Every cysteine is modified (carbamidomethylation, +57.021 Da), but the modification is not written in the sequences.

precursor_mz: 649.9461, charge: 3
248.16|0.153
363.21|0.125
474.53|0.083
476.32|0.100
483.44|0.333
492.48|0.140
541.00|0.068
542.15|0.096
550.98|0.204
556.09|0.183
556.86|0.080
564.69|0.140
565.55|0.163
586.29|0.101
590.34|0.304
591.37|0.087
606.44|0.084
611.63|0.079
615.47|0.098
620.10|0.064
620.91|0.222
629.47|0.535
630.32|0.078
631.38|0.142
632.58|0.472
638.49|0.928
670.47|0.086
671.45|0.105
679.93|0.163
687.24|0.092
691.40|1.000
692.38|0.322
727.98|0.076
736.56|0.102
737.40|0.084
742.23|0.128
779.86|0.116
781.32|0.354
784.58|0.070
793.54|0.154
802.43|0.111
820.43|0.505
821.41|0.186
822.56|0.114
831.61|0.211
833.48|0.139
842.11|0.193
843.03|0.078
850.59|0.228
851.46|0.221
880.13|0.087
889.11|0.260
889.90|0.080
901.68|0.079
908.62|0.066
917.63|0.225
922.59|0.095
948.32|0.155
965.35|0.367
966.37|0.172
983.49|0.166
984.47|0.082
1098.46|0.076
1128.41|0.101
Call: NGDDREYDYETNIDTK
P(correct): 99%
Mods: none; Calculated monoisotopic mass: 1946.8130 Da; Precursor mass error: +1.8 ppm; Protein match: UPF0182 protein Rv3193c (Rv3193c, P9WFL3); Protein positions: 510-525; Species: Mycobacterium tuberculosis; Order not shown by the fragments: D4-E6
Assignments: y2 (248.16) | y3 (363.21) | y4 (476.32) | b8(2+) (483.44) | y8(2+) (492.48) | y9-H2O(2+) (541.00) | b9(2+) (564.69) | y5 (590.34) | y5 iso1 (591.37) | b10-H2O(2+) (620.10) | b10(2+) (629.47) | y10(2+) (631.38) | b11(2+) (679.93) | b6 (687.24) | y6 (691.40) | y6 iso1 (692.38) | b12-H2O(2+) (727.98) | b13-H2O(2+) (784.58) | b13(2+) (793.54) | y7-H2O (802.43) | y7 (820.43) | y7 iso1 (821.41) | y13(2+) (831.61) | y14(2+) (889.11) | b15(2+) (901.68) | y15-H2O(2+) (908.62) | y15(2+) (917.63) | b8 (965.35) | b8 iso1 (966.37) | y8 (983.49) | y8 iso1 (984.47) | y9 (1098.46) | b9 (1128.41)

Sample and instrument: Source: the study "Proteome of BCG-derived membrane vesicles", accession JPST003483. Taxonomy: Mycobacterium tuberculosis variant bovis BCG. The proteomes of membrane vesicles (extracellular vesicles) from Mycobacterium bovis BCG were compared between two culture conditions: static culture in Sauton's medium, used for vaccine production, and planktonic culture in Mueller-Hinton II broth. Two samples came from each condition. Recorded for this sample: strain: BCG; material: membrane vesicles; extract: SDS-PAGE in-gel tryptic digest. The enzyme used for digestion was trypsin. MS instrument: LTQ Orbitrap Velos Pro. Fragment tolerance: 0.5 m/z.